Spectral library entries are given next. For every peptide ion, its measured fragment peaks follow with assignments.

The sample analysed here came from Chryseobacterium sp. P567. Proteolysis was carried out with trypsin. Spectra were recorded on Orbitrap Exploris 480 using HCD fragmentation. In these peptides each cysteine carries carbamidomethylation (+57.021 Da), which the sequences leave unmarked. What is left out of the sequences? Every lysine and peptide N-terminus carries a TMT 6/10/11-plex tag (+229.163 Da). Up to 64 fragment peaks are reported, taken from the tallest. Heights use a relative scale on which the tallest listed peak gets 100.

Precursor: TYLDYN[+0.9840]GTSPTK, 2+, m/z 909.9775
111.349 : 2%;
175.157 : 2%;
181.514 : 2%;
186.153 : 2%;
202.078 : 100%;
230.170 : 34% intact tag;
248.181 : 9%;
329.239 : 3%;
331.218 : 6% b1;
376.276 : 19% y1;
447.314 : 3%;
458.282 : 8%;
479.310 : 6%;
494.282 : 7% b2;
514.850 : 2%;
528.844 : 4%;
529.354 : 4%;
557.348 : 4% y3-NH3;
574.377 : 13% y3;
607.365 : 7% b3;
642.360 : 2%;
661.405 : 4% y4;
722.393 : 25% b4;
783.456 : 2%;
819.474 : 21% y6;
836.944 : 4%;
888.002 : 3%;
901.001 : 6%;
934.506 : 6% y7;
957.603 : 4%;
1000.482 : 14% b6;
1056.675 : 3%;
1097.572 : 11% y8;
1131.581 : 2%;
1161.634 : 3%;
1164.502 : 5%;
1212.604 : 4% y9;
1243.665 : 3%;
1244.682 : 3%;
1262.701 : 4%;
1285.713 : 5%;
1372.739 : 3%;
1490.796 : 3%;
1571.839 : 3%;
1660.846 : 3%;
1661.851 : 5%;
1662.884 : 6%;
1664.884 : 5%
Match confidence: very strong